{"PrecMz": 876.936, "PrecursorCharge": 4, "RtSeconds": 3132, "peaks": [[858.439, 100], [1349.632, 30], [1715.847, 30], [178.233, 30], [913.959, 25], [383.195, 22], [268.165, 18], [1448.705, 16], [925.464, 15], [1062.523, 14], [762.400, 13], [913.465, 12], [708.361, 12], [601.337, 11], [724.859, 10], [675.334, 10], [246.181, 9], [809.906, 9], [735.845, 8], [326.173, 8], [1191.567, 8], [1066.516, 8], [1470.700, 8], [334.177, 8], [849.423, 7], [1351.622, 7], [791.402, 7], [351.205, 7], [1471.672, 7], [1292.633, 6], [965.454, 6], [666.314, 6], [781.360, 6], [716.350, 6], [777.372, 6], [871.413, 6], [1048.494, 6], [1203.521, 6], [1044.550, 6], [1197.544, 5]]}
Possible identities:
1. GIYPAVDPLDSTSTMLQPGIVGTEHYSTAQEVK 90%
Modifications: none | Calculated monoisotopic mass: 3503.7130 Da | Intensity explained: 72% | Bond coverage: 13 of 32 | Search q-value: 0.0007 | Measured neutral mass: 3503.715 Da | Residues whose order the peaks leave open: G1-Y3, P4-V6, P8-Q17, G19-I20, S27-E31, V32-K33
Annotated peaks: y16^2 (858.44) | y12 (1349.63) | y16 (1715.85) | y17-17^2 (913.96) | internal PAVD (383.20) | internal PAV (268.17) | y13 (1448.71) | y8 (925.46) | y9 (1062.52) | y7 (762.40) | y17-18^2 (913.47) | b6 (601.34) | y13^2 (724.86) | y2 (246.18) | y15^2 (809.91) | internal DPL (326.17) | y10 (1191.57) | b3 (334.18) | y16-18^2 (849.42) | y11 (1292.63) | y12-18^2 (666.31) | b7 (716.35)

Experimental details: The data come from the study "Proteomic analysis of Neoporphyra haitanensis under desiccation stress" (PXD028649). The sample originates from Pyropia haitanensis. The study asks how the intertidal red alga Neoporphyra haitanensis responds at the protein level to desiccation and rehydration cycling. Thalli were air-dried to set relative water contents and then rehydrated. These runs compare fully hydrated thalli with thalli dried to 5% relative water content, using label-free proteomics. The sample: material: thalli; treatment: desiccation to 5% relative water content. Digestion of the proteins employed trypsin. How were the spectra acquired? On Orbitrap Fusion Lumos, using HCD.